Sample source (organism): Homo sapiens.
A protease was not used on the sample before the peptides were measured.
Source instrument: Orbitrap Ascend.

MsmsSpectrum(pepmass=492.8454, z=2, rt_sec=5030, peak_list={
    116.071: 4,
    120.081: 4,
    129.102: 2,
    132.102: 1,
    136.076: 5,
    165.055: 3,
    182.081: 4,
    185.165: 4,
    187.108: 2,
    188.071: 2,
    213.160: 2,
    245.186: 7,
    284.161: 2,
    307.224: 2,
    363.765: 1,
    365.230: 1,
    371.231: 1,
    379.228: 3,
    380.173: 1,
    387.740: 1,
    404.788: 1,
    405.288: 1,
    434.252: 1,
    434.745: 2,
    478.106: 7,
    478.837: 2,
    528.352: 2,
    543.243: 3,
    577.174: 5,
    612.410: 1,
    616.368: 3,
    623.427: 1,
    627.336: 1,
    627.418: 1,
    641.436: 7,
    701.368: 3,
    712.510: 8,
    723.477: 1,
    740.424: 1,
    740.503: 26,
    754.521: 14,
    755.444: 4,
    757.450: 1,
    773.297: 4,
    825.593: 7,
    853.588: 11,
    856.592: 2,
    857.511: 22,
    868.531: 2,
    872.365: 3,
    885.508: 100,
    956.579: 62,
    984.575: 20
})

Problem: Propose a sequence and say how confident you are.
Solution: KSKALLVLL, highly likely, 90%

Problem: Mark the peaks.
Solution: 740.503 b7+; 853.588 b8+; 712.510 a7+; 245.186 y2+; 825.593 a8+; 641.436 b6+; 528.352 b5+; 856.592 y8+; 723.477 b7-NH3+; 623.427 b6-H2O+; 132.102 y1+

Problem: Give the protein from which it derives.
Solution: WD repeat-containing protein 11 (WDR11, Q9BZH6), residues 1124 to 1132.